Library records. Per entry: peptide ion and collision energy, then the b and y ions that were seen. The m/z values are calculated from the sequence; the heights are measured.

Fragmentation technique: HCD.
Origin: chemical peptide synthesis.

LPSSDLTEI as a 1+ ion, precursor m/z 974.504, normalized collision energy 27
500.235 [100] [b5]
613.319 [64] [b6]
714.367 [47] [b7]
843.409 [82] [b8]
861.420 [55] [y8]

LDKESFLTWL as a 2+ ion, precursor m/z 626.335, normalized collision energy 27
132.102 [19] [y1]
229.118 [8] [b2]
318.181 [91] [y2]
357.213 [4] [b3]
417.224 [1] [b7²⁺]
419.229 [20] [y3]
467.748 [5] [b8²⁺]
486.256 [9] [b4]
532.313 [4] [y4]
560.787 [8] [b9²⁺]
573.288 [10] [b5]
679.381 [2] [y5]
720.356 [20] [b6]
833.440 [41] [b7]
934.488 [100] [b8]
1023.551 [10] [y8]
1120.567 [17] [b9]
1138.578 [7] [y9]

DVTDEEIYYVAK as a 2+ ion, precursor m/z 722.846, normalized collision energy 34
147.113 [36] [y1]
215.103 [100] [b2]
218.150 [73] [y2]
316.150 [17] [b3]
317.218 [54] [y3]
378.718 [2] [y6²⁺]
431.177 [7] [b4]
480.282 [67] [y4]
560.220 [6] [b5]
643.345 [73] [y5]
689.262 [6] [b6]
756.429 [46] [y6]
802.346 [3] [b7]
885.472 [40] [y7]
1014.514 [37] [y8]
1129.541 [27] [y9]
1230.589 [35] [y10]

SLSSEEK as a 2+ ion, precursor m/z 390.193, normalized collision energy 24
147.113 [34] [y1]
201.123 [28] [b2]
276.155 [8] [y2]
492.230 [8] [y4]
579.262 [100] [y5]

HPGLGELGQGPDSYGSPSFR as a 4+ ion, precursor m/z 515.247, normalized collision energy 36
175.119 [41] [y1]
235.119 [51] [b2]
322.187 [16] [y2]
405.224 [11] [b4]
409.219 [25] [y3]
462.246 [18] [b5]
506.272 [8] [y4]
591.289 [100] [b6]
593.304 [11] [y5]
650.326 [24] [y6]
704.373 [26] [b7]
761.394 [20] [b8]
813.389 [18] [y7]
900.421 [18] [y8]
1015.448 [10] [y9]